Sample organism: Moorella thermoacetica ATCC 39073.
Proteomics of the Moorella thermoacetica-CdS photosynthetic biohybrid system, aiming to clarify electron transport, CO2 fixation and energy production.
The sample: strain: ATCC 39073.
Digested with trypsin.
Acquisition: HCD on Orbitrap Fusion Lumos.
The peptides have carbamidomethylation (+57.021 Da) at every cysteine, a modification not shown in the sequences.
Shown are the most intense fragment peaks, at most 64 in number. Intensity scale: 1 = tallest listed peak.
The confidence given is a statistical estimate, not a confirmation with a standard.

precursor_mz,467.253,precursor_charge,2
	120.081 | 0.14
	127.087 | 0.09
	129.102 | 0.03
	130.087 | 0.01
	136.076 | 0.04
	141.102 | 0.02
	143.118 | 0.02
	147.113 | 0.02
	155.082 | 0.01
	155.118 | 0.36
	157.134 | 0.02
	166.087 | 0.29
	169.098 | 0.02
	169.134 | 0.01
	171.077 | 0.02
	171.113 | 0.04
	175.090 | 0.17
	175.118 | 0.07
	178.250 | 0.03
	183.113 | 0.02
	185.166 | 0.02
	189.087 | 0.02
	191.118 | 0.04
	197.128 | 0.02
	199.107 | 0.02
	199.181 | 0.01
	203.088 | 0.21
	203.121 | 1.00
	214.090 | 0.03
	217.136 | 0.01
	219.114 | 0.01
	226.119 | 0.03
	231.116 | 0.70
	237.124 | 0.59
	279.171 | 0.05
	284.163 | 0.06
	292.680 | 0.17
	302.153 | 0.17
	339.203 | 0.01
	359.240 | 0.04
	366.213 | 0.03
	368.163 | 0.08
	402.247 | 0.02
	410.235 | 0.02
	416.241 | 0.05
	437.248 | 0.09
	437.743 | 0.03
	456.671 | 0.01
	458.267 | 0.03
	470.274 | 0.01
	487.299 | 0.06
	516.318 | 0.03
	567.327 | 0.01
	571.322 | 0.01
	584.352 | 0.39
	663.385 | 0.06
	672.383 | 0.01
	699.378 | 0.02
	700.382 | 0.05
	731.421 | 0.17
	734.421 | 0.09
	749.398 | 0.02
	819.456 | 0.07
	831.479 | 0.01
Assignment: AMFPQIAR (confident)
Calculated monoisotopic mass: 932.4902 Da; Cleavages seen: 5 of 7; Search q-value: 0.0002; Measured neutral mass: 932.491 Da; Order not fixed by the main ion series: A1-M2, I6-A7
Fragment annotation: 584.35 is y5 | 203.09 is b2 | 731.42 is y6 | 175.09 is a2 | 292.68 is y5++ | 120.08 is F immonium | 175.12 is y1 | 284.16 is y5-NH3++ | 487.30 is y4 | 359.24 is y3 | 366.21 is y6++ | 567.33 is y5-NH3 | 339.20 is PQI internal | 470.27 is y4-NH3